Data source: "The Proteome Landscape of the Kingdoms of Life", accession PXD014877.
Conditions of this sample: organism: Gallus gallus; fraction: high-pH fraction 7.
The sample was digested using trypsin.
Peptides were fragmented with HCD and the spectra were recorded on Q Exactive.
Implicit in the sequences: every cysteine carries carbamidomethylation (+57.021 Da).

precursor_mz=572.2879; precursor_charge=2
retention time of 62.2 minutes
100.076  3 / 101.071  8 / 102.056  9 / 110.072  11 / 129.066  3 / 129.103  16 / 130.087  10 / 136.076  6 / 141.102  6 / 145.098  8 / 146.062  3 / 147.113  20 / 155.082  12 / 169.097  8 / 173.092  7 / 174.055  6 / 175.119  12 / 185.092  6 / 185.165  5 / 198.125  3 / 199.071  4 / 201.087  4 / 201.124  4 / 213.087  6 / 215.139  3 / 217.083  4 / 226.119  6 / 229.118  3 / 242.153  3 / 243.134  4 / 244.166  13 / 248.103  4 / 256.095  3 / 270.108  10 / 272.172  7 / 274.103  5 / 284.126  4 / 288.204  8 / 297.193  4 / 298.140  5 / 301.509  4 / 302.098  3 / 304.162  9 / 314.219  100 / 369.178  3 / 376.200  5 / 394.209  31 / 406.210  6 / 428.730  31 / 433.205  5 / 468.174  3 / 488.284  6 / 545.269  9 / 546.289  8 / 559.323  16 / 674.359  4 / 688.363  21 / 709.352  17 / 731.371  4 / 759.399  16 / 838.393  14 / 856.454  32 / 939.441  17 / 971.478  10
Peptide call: ATDPAEAAELR, 99%
Elemental formula: C47H78N14O19
Precursor mass error: +3.9 ppm
Share of listed intensity explained: 33%
Bonds covered: 8 of 10
Species: Gallus gallus
Order taken from the database: A1-T2, A8-E9
Matched peaks:
175.119: y1
288.204: y2
488.284: y4
559.323: y5
688.363: y6
759.399: y7
856.454: y8
428.730: y8++
971.478: y9
173.092: b2
155.082: b2-H2O
270.108: b3-H2O
145.098: a2
284.126: internal DPA
298.140: internal PAE
369.178: internal PAEA
102.056: immonium E